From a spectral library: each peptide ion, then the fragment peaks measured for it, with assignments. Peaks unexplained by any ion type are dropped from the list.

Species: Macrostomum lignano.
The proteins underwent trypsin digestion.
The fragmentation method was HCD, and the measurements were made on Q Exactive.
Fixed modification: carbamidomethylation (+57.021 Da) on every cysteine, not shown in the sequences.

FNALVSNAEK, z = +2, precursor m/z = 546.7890
120.081  1.00 = imm. F
129.103  0.24 = y1-H2O
130.086  0.15 = y1-NH3
147.113  0.05 = y1
186.087  0.05 = internal-NA
234.124  0.05 = a2
245.092  0.08 = b2-NH3
258.146  0.05 = y2-H2O
262.119  0.51 = b2
276.156  0.05 = y2
333.156  0.21 = b3
347.193  0.05 = y3
461.234  0.05 = y4
647.337  0.32 = y6
760.418  0.14 = y7
831.456  0.21 = y8
ID confidence: 99%

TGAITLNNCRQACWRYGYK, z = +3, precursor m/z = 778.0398
101.071  0.02 = imm. Q
129.102  0.06 = y1-H2O
130.086  0.05 = y1-NH3
131.081  0.18 = a2
136.076  0.02 = imm. Y
147.113  0.05 = y1
157.133  0.15 = internal-AI-CO
159.076  0.86 = b2
185.128  0.04 = internal-AI
187.144  0.08 = internal-IT-CO
197.128  0.02 = internal-IT-H2O
202.119  0.02 = a3
212.103  0.05 = b3-H2O
215.139  0.07 = internal-IT
230.113  1.00 = b3
242.150  0.02 = internal-GAI
268.165  0.02 = internal-AIT-H2O
286.175  0.02 = internal-AIT
310.176  0.02 = y2
315.202  0.18 = a4
325.187  0.04 = b4-H2O
343.197  0.07 = b4
367.197  0.02 = y3
426.234  0.07 = b5-H2O
444.245  0.04 = b5
530.260  0.02 = y4
701.670  0.03 = y16+++
744.356  0.02 = y18+++
774.356  0.03 = y11++
822.862  0.02 = y12-NH3++
831.374  0.05 = y12++
879.882  0.05 = y13-NH3++
888.396  0.28 = y13++
936.425  0.07 = y14-NH3++
944.937  0.35 = y14++
986.453  0.03 = y15-H2O++
986.950  0.16 = y15-NH3++
995.461  1.00 = y15++
1032.472  0.02 = y7
1043.493  0.05 = y16-NH3++
1052.002  0.26 = y16++
1087.520  0.09 = y17++
1103.505  0.02 = y8
1116.033  0.07 = y18++
ID confidence: 99%